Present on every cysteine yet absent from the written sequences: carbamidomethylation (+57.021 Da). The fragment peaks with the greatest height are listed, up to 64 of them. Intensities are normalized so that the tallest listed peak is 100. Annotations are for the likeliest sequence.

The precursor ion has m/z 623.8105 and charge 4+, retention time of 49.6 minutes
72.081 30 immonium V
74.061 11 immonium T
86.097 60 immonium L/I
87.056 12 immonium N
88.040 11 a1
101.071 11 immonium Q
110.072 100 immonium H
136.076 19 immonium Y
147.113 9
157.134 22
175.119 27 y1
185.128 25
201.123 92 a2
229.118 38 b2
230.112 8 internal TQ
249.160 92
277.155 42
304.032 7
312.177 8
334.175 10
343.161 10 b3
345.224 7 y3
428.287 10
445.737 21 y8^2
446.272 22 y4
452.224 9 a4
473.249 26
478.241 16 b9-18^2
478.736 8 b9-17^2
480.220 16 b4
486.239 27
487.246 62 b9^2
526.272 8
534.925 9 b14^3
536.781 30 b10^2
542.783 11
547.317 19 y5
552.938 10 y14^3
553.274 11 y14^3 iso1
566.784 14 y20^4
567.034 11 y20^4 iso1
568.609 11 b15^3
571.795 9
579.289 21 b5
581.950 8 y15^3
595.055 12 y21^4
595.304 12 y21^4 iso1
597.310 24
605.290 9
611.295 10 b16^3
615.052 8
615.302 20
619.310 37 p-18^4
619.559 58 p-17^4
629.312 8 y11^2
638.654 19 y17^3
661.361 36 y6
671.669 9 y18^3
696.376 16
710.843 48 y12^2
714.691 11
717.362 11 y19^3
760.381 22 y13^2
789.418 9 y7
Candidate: DLNHVGLSHVYTEHTQNTTVAR (prob. 0.99)
Mods: none | Precursor mass error: -3.0 ppm | Taxon: Cryptococcus neoformans | Observed mass: 2491.213 Da | Order taken from the database: G6-L7, T12-H14, V20-A21

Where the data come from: The sample under study is from Cryptococcus neoformans VNI. Experimental condition: strain: clinical isolate 2807 (VNI); material: cytoplasmic protein extract of yeast cells; medium: minimal medium. The protein sample was treated with trypsin for digestion. The data come from Q Exactive HF.